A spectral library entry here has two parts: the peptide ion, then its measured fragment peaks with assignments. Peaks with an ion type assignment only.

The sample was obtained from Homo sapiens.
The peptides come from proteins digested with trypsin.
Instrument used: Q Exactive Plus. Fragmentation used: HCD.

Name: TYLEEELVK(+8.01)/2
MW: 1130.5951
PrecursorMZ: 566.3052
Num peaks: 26
136.076 22 immonium Y
137.117 2 y(1)-H2O
155.128 6 y(1)
215.139 5 LE-CO internal
231.098 1 EE-CO internal
237.124 100 a(2)
241.081 2 EE-H2O internal
243.134 5 LE internal
249.160 5 YL-CO internal
254.195 5 y(2)
259.093 3 EE internal
265.119 20 b(2)
277.155 2 YL internal
354.166 1 LEE-H2O internal
367.280 4 y(3)
370.126 2 EEE-H2O internal
372.177 5 LEE internal
378.205 1 b(3)
388.135 4 EEE internal
496.324 3 y(4)
501.219 10 LEEE internal
625.366 7 y(5)
736.402 3 y(6)-H2O
754.408 19 y(6)
867.492 44 y(7)
1030.557 3 y(8)
Confidence: high